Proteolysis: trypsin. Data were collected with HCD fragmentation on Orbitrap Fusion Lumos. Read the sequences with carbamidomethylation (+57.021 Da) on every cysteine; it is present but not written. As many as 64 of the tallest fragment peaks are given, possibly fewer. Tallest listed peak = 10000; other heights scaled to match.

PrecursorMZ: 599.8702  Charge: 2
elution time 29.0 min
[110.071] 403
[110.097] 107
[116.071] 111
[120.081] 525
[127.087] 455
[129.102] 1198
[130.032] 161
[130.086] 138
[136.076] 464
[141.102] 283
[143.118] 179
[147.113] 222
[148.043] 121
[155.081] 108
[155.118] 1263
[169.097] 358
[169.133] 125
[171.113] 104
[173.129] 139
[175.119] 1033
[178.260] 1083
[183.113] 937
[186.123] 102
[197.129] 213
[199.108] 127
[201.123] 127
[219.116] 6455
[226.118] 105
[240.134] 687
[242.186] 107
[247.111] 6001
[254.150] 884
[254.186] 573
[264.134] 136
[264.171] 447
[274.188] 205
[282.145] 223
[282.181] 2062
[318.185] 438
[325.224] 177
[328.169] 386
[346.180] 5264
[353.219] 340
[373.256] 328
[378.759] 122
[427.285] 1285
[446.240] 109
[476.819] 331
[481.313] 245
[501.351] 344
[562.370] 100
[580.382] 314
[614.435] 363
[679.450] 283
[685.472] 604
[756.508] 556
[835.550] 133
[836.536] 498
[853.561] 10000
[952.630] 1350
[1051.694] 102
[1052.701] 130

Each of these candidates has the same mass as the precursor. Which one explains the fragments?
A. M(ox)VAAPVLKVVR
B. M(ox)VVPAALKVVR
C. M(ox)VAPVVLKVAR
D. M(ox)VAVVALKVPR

B: M(ox)VVPAALKVVR. Series b and y, matched ions: 9 for A, 15 for B, 6 for C and 5 for D.

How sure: 0.99
Peak annotations:
  853.561 y8
  219.116 a2
  247.111 b2
  346.180 b3
  282.181 b3-64
  952.630 y9
  427.285 y8^2
  175.119 y1
  183.113 b2-64
  240.134 internal-PAA
  685.472 y6
  756.508 y7
  836.536 y8-17
  318.185 a3
  328.169 b3-18
  614.435 y5
  169.097 internal-PA
  501.351 y4
  353.219 internal-PAAL
  476.819 y9^2
  373.256 y3
  580.382 internal-PAALKV
  141.102 internal-PA-28
  481.313 internal-PAALK
  197.129 internal-VP
  274.188 y2
  1052.701 y10 13C
  169.133 internal-VP-28
  378.759 y7^2
  242.186 internal-LK
  1051.694 y10